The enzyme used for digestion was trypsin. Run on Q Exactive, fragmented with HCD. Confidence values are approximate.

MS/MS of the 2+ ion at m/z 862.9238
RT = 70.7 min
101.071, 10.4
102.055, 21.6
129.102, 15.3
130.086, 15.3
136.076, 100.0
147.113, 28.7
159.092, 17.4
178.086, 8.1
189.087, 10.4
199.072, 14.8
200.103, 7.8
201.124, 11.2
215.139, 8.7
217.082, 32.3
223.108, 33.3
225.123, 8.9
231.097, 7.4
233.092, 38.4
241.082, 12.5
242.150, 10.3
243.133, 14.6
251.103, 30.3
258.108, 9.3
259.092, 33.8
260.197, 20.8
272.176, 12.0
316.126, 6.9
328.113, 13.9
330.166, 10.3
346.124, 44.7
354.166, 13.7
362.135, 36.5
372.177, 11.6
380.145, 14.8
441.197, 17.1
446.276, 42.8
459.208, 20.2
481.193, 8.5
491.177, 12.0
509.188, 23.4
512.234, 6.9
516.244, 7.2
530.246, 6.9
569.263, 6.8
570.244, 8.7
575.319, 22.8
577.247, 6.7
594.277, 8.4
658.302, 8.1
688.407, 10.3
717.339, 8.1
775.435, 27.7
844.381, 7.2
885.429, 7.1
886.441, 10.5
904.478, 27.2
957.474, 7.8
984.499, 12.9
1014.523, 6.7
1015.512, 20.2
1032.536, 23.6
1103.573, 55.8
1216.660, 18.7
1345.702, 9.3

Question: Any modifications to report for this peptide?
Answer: No, nothing to report.

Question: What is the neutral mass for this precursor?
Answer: 1723.833 Da, found by subtracting 1.00728 from the m/z and multiplying the difference by 2.

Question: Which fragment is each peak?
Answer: y1+ 147.113; y2+ 260.197; y3+ 446.276; y4+ 575.319; y5+ 688.407; y6+ 775.435; y7+ 904.478; y8+ 1032.536; y9+ 1103.573; y10+ 1216.660; y11+ 1345.702; b2+ 251.103; b3+ 380.145; b4+ 509.188; y1-H2O+ 129.102; y1-NH3+ 130.086; y8-H2O+ 1014.523; y8-NH3+ 1015.512; b2-H2O+ 233.092; b3-H2O+ 362.135; b4-H2O+ 491.177; a2+ 223.108; a4+ 481.193; int(SE-CO) 189.087; int(SE-H2O) 199.072; int(AQ) 200.103; int(SL) 201.124; int(EL-CO) 215.139; int(SE) 217.082; int(EL-H2O) 225.123; int(EE-CO) 231.097; int(EE-H2O) 241.082; int(EL) 243.133; int(QE) 258.108; int(EE) 259.092; int(SEE-H2O) 328.113; int(ESL) 330.166; int(SEE) 346.124; int(EEL-H2O) 354.166; int(EEL) 372.177; int(SEEL) 459.208; int(SLEW) 516.244; Q immonium 101.071; E immonium 102.055; Y immonium 136.076; W immonium 159.092

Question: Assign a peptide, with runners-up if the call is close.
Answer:
1) YSEELAQESLEWIK (confidence 99%)

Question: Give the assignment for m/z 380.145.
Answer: The annotation at m/z 380.145 is b3+, which stands for the first 3 residues (YSE), charge 1+.

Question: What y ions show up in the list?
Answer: y1, y2, y3, y4, y5, y6, y7, y8, y9, y10 and y11.